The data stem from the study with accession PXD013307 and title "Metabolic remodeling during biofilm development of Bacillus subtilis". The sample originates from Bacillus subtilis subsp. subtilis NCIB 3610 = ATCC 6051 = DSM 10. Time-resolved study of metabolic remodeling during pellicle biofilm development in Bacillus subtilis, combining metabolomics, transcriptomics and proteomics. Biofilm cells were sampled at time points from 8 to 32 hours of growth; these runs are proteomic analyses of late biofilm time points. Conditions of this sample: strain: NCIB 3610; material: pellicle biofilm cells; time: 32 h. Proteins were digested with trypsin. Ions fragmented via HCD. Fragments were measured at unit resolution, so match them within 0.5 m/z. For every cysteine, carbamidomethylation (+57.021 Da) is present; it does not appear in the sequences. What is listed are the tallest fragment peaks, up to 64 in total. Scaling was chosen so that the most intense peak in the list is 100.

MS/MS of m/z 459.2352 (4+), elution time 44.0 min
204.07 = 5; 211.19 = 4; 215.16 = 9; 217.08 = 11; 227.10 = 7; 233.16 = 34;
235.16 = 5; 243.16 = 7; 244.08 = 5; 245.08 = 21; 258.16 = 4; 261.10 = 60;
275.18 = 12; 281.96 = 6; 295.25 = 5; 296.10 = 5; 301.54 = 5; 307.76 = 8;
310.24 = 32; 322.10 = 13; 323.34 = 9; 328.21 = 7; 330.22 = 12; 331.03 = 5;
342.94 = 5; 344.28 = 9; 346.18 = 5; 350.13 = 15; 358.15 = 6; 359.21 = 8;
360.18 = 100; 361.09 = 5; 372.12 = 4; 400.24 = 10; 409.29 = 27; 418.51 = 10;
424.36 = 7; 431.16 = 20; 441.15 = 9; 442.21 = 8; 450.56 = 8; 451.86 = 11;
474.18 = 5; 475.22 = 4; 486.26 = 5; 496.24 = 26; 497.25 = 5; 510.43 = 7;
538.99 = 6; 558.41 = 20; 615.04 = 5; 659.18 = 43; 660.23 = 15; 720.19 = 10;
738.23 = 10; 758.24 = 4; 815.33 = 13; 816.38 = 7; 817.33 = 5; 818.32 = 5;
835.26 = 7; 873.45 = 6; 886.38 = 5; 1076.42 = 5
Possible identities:
1. DGSLHVEPIAGVYWYK, 0.99
Cleavages seen: 8 of 15 | From protein: Oligopeptide-binding protein OppA (oppA, P24141) | Location: 289-304 | Protein's organism: Bacillus subtilis | Order not shown by the fragments: D1-E7, Y15-K16
Fragment assignments:
204.07 = 5 <?>; 211.19 = 4 <?>; 215.16 = 9 <?>; 217.08 = 11 <?>; 227.10 = 7 <?>; 233.16 = 34 <?>;
235.16 = 5 <?>; 243.16 = 7 <?>; 244.08 = 5 <?>; 245.08 = 21 <?>; 258.16 = 4 <?>; 261.10 = 60 <?>;
275.18 = 12 <?>; 281.96 = 6 <?>; 295.25 = 5 <?>; 296.10 = 5 <?>; 301.54 = 5 <?>; 307.76 = 8 <?>;
310.24 = 32 <y(2)>; 322.10 = 13 <?>; 323.34 = 9 <?>; 328.21 = 7 <?>; 330.22 = 12 <y(4)++>; 331.03 = 5 <?>;
342.94 = 5 <?>; 344.28 = 9 <?>; 346.18 = 5 <?>; 350.13 = 15 <?>; 358.15 = 6 <?>; 359.21 = 8 <?>;
360.18 = 100 <?>; 361.09 = 5 <?>; 372.12 = 4 <?>; 400.24 = 10 <?>; 409.29 = 27 <b(8)-H2O++>; 418.51 = 10 <b(8)++>;
424.36 = 7 <?>; 431.16 = 20 <?>; 441.15 = 9 <?>; 442.21 = 8 <?>; 450.56 = 8 <?>; 451.86 = 11 <?>;
474.18 = 5 <?>; 475.22 = 4 <?>; 486.26 = 5 <?>; 496.24 = 26 <y(3)>; 497.25 = 5 <y(3) isotope>; 510.43 = 7 <b(10)++>;
538.99 = 6 <?>; 558.41 = 20 <?>; 615.04 = 5 <?>; 659.18 = 43 <y(4)>; 660.23 = 15 <y(4) isotope>; 720.19 = 10 <b(7)-H2O>;
738.23 = 10 <b(7)>; 758.24 = 4 <y(5)>; 815.33 = 13 <y(6)>; 816.38 = 7 <y(6) isotope>; 817.33 = 5 <?>; 818.32 = 5 <?>;
835.26 = 7 <?>; 873.45 = 6 <?>; 886.38 = 5 <y(7)>; 1076.42 = 5 <b(11)>